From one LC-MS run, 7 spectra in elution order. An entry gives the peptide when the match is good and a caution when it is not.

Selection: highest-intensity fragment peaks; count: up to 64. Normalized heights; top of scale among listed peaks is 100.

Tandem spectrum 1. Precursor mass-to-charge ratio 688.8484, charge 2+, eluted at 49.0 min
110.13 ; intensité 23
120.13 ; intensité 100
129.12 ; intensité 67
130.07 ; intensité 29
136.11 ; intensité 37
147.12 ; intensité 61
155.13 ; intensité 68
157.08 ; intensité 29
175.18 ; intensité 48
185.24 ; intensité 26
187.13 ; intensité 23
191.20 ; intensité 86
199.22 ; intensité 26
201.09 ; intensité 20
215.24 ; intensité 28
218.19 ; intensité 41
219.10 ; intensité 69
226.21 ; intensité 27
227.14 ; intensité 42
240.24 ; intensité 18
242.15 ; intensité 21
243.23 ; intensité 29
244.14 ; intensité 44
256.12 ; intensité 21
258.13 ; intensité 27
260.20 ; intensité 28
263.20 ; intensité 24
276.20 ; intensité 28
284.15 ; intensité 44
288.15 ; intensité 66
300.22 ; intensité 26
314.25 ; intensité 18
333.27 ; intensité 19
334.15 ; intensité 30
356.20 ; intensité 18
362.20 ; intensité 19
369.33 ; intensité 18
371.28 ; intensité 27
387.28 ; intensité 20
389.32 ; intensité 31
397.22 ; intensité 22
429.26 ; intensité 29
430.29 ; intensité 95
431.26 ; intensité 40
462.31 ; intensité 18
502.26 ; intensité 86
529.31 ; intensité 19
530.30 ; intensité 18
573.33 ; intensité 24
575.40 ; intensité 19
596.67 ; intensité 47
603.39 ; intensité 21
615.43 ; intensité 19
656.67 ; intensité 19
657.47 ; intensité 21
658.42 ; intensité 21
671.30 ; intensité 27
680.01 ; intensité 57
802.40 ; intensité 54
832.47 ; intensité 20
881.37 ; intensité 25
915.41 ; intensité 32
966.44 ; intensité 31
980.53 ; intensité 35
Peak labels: y1 +K at 147.12, y4 +PAD at 430.29, y5 +V at 529.31, y6 +E at 658.42, b2 +FA at 219.10, y1-H2O at 129.12, b2-H2O at 201.09, a2 at 191.20, a4 at 362.20, y3 or b3 at 333.27
Best hit: FANGSGAIEVPADK as its M+1 isotope, 85%; FAN(+0.98)GSGAIEVPADK, 5%
Modified residues: none
Cleavages seen: 5 of 13

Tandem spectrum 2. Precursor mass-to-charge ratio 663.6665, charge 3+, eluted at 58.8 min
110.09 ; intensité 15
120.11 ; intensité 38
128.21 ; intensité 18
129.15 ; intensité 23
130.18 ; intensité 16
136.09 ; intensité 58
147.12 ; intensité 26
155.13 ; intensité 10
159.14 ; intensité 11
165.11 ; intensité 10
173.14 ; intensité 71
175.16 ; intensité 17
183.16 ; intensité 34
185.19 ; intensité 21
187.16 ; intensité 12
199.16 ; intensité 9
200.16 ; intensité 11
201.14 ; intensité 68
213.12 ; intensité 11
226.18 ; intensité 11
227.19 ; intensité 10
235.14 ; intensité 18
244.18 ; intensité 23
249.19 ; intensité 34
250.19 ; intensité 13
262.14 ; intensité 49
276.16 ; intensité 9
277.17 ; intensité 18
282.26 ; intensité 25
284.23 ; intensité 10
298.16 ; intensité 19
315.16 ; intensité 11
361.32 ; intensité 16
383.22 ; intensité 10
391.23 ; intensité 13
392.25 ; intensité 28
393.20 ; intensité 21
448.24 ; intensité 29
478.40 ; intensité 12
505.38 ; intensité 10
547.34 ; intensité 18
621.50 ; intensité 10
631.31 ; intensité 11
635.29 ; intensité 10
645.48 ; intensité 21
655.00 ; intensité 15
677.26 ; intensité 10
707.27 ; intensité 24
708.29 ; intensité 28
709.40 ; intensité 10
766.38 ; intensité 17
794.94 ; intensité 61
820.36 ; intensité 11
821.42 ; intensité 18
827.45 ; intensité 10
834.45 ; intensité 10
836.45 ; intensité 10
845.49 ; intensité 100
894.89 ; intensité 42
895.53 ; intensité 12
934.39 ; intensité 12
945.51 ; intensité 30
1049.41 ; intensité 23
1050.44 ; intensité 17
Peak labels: y1 +K at 147.12, y2 +D at 262.14, y3 +V at 361.32, y4 +S at 448.24, y5 +V at 547.34, y14^2 at 766.38, y15^2 +G at 794.94, y16^2 +T at 845.49, y17^2 +V at 894.89, y18^2 +T at 945.51, b2 +VT at 201.14, y1-H2O at 129.15, y2-H2O at 244.18, b2-H2O at 183.16, b3-H2O at 282.26, b4-H2O at 383.22, b11-H2O^2 at 478.40, a2 at 173.14, y7-NH3 or y16-H2O^2 at 836.45, Y immonium at 136.09
Best hit: VTVTGGTGKDGYYE(+14.02)VSVDK, 65%; VTVTGGTGKD(+14.02)GYYEVSVDK, 10%; VTVTGGTGK(+14.02)DGYYEVSVDK, 5%

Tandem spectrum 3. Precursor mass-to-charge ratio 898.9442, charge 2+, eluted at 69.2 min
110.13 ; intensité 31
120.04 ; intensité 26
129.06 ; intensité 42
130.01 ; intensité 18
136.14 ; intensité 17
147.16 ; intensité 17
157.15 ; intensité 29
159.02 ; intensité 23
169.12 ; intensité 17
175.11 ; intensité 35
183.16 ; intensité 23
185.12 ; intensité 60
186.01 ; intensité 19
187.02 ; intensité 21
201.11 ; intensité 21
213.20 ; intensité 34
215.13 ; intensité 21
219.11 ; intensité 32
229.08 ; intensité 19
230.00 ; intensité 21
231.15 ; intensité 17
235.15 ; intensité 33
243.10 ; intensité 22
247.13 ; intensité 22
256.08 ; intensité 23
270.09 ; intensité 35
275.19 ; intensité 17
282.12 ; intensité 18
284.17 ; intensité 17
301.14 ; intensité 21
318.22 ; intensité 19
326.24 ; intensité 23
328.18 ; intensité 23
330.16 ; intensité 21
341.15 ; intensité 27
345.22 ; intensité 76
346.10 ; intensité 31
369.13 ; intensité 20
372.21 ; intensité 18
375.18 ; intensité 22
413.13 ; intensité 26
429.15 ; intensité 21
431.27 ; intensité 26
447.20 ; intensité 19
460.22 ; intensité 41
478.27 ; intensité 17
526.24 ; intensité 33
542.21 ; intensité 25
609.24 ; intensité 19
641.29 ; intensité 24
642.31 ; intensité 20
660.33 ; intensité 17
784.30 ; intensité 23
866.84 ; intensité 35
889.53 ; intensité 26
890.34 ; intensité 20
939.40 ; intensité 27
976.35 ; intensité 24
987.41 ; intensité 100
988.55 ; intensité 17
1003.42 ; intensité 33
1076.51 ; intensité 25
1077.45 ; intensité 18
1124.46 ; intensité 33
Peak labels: y1 +K at 147.16, y3 +AG at 275.19, y7 at 660.33, y10 +GGN(+0.98) at 889.53, y11 +S at 976.35, b2 +LV at 213.20, b3 +G at 270.09, b4 +V at 369.13, y1-H2O at 129.06, a2 at 185.12, a4 at 341.15, F immonium at 120.04
Best hit: LVGVGFFTSGGN(+0.98)GAQEAGK, 95%
Modified residues: deamidation on N12
Cleavages seen: 8 of 18

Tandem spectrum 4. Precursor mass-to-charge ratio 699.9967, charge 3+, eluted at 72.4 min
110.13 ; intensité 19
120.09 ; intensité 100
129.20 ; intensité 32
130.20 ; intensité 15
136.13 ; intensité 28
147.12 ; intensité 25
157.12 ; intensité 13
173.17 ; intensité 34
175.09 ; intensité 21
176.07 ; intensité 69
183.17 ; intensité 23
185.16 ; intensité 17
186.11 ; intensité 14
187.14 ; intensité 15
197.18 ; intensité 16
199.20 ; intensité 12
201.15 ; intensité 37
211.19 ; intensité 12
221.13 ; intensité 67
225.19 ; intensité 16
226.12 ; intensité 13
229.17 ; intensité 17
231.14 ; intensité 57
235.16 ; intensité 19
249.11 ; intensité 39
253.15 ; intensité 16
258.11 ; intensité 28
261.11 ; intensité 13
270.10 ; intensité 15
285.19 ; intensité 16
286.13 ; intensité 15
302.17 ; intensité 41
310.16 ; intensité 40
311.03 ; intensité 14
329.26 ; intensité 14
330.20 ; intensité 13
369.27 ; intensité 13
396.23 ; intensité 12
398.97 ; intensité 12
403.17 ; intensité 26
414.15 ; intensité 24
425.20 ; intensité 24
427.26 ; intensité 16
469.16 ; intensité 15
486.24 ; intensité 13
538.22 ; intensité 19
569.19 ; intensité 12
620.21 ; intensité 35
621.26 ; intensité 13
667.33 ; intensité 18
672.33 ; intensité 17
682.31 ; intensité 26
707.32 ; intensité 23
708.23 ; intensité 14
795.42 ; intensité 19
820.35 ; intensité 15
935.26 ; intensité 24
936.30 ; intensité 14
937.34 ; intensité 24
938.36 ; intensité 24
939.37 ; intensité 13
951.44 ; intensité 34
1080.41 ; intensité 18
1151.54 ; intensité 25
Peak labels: y1 +R at 175.09, y5 at 620.21, y6 +S at 707.32, y7 +I at 820.35, y8 +D at 935.26, b2 +DH at 253.15, b5 +LN(+0.98)G at 538.22, b9 at 937.34, b9^2 at 469.16, y1-H2O at 157.12, a2 at 225.19, H immonium at 110.13, y5 13C at 621.26, y6 13C at 708.23, y8 13C at 936.30
Best hit: DHLN(+0.98)GNGVEIIDISPMGC(+57.02)R, 55%; DHLNGN(+0.98)GVEIIDISPMGC(+57.02)R, 15%

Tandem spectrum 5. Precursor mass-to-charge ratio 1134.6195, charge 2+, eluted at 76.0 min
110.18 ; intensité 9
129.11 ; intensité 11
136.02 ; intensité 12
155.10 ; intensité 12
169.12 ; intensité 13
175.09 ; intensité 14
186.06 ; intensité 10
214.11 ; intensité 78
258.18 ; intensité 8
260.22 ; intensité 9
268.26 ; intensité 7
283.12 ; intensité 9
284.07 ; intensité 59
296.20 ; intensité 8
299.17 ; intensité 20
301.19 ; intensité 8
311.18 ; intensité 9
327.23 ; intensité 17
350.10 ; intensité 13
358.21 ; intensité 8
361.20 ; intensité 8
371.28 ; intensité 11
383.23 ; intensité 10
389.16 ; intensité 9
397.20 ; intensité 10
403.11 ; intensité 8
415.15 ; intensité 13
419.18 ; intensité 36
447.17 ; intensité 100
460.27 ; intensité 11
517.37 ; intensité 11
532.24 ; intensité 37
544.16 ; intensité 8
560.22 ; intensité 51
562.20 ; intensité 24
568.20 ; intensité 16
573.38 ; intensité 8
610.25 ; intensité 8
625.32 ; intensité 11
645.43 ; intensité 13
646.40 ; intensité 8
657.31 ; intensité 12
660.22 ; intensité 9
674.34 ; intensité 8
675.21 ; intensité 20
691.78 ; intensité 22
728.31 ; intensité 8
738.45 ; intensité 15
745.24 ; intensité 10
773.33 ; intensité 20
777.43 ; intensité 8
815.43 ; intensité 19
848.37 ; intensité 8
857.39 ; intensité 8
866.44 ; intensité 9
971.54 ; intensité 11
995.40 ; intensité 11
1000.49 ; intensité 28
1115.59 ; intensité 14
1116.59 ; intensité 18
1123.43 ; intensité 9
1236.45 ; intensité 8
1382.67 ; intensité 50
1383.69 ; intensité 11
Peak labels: y2 +LK at 260.22, y4 +EQ at 517.37, y5 +Q at 645.43, y7 +GI at 815.43, y8 +K(+57.02) at 1000.49, y9 +D at 1115.59, y12 +PAV at 1382.67, y12^2 at 691.78, y17^2 at 971.54, b3 +GGV at 214.11, b4 +I at 327.23, b7 +PGE at 610.25, b8 +Y at 773.33, y1-H2O at 129.11, a3 at 186.06, a4 at 299.17, Y immonium at 136.02, y12 13C at 1383.69
Best hit: GGVIPGEYIPAVDK(+57.02)GIQEQLK, 75%

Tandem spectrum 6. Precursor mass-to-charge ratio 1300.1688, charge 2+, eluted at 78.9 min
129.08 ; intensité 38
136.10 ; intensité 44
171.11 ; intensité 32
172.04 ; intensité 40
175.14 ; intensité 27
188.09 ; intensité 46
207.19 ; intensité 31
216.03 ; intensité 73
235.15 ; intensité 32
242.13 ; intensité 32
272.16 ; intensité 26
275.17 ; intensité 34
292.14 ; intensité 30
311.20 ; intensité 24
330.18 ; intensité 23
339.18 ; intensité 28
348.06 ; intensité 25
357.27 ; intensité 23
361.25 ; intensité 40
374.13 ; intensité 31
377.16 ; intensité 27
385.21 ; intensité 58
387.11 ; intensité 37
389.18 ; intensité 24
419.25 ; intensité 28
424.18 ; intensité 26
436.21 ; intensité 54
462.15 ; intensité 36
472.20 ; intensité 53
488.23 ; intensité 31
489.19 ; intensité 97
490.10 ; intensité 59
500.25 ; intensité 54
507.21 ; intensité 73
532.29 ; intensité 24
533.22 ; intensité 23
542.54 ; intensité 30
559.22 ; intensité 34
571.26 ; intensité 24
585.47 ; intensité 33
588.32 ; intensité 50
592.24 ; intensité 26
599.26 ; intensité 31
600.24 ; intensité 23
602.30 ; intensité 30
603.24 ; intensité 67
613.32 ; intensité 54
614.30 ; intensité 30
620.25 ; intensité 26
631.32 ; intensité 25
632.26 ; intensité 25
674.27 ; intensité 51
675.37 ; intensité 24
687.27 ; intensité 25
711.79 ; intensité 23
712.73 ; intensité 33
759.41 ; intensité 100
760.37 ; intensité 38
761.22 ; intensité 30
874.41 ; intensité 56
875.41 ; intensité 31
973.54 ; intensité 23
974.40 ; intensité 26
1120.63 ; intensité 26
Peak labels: y2 +KK at 275.17, y5 +NEL at 631.32, y6 +K at 759.41, y7 +D at 874.41, y8 +V at 973.54, y9 +F at 1120.63, b2 +NT at 216.03, b4 +YG at 436.21, b5 +A at 507.21, b6 +L at 620.25, y1-H2O at 129.08, b4-NH3 at 419.25, b5-H2O at 489.19, b6-H2O at 602.30, b6-NH3 at 603.24, b7-NH3 at 674.27, a2 at 188.09, a6 at 592.24, Y immonium at 136.10, b7-NH3 13C at 675.37, y6 13C at 760.37, y7 13C at 875.41
Best hit: NTYGALASMELAQQFVDKNELKK as its M+1 isotope, 90%
Modified residues: none
Cleavages seen: 10 of 22

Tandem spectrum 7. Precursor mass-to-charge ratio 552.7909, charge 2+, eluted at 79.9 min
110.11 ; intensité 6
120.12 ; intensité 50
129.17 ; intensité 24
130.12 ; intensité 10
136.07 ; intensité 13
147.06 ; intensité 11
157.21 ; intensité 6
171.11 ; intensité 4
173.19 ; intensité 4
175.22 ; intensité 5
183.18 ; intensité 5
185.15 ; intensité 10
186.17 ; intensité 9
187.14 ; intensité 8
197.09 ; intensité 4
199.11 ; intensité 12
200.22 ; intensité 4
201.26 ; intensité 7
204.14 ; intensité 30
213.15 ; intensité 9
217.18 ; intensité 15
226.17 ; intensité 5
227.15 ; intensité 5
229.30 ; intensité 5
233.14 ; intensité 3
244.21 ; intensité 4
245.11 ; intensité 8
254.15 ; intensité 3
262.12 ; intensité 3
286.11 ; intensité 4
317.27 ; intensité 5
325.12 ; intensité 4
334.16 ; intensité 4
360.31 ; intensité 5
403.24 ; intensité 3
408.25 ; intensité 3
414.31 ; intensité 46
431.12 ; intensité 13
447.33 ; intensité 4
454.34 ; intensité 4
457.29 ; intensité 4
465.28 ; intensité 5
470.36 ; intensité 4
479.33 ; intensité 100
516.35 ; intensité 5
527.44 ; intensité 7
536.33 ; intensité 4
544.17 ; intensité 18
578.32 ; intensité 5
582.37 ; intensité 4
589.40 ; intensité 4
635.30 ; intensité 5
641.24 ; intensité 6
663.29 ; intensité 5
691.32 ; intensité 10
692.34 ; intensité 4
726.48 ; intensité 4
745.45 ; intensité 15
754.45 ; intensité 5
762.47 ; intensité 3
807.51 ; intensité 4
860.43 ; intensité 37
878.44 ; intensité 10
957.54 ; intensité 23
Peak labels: y1 +K at 147.06, y2 +G at 204.14, y3 +L at 317.27, y4 +P at 414.31, y5 +L at 527.44, y6 +W(+31.99) at 745.45, y7 +D at 860.43, y7^2 at 431.12, y8 +P at 957.54, y8^2 at 479.33, b2 +FP at 245.11, b3 +D at 360.31, b4 +W(+31.99) at 578.32, b5 +L at 691.32, y1-H2O at 129.17, b2-H2O at 227.15, a2 at 217.18, a5 at 663.29, b5 13C at 692.34
Best hit: FPDW(+31.99)LPLGK, 90%
Modified residues: dioxidation on W4
Cleavages seen: 8 of 8

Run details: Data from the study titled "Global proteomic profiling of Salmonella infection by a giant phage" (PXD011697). Sample: Salmonella phage SPN3US. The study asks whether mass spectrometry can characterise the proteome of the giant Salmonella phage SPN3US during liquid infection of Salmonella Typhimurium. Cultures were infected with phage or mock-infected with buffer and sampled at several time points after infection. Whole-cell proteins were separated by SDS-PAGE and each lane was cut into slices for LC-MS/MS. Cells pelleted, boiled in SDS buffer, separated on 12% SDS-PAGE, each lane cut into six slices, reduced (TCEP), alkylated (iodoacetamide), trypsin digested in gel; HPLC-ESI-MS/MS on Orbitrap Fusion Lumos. Sample conditions: material: cells; medium: M9CA medium with glucose. Proteolysis was carried out with trypsin. Note that the instrument was Orbitrap Fusion Lumos. Low-resolution MS/MS; allow 0.5 m/z on fragment masses.